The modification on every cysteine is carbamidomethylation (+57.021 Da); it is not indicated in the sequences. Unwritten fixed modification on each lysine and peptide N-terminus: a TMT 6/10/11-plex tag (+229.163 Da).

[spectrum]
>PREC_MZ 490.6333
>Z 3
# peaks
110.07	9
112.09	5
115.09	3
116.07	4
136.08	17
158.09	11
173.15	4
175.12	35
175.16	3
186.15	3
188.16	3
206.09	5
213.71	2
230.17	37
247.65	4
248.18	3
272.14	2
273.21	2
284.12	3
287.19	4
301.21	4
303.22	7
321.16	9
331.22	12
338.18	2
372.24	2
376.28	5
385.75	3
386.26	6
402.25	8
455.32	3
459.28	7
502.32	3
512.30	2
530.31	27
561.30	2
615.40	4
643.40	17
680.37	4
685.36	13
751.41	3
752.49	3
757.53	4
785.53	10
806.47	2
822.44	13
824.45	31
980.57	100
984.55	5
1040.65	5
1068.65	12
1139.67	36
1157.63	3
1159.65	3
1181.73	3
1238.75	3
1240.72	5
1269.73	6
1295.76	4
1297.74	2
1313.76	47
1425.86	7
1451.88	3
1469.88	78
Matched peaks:
175.12 → y1
402.25 → y4
685.36 → y7
1139.67 → y9
331.22 → b1
785.53 → b3
1068.65 → b6
1181.73 → b7
1238.75 → b8
158.09 → y1-NH3
272.14 → y3-NH3
303.22 → a1
757.53 → a3
1040.65 → a6
1469.88 → parent
284.12 → int. PGE
112.09 → imm R-NH3
230.17 → whole tag
Peptide call: TPKPGELGGR - high, 99%
PTMs: only the fixed ones
Calculated monoisotopic mass: 1468.8768 Da
Precursor error: +0.9 ppm
Intensity explained: 41%
Bonds covered: 6 of 9
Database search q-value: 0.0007
Observed mass: 1468.878 Da

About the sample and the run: The sample derives from Homo sapiens. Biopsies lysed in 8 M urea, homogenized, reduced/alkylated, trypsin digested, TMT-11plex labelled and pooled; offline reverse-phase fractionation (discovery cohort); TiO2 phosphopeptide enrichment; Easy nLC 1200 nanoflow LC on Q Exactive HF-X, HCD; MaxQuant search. Experimental condition: material: esophageal biopsy; multiplexed: Barrett's esophagus, paired adjacent normal and non-Barrett's control biopsies. Proteins were cut into peptides with trypsin. Spectra from Q Exactive HF-X. Note that fragments of known charge are reported as if singly charged.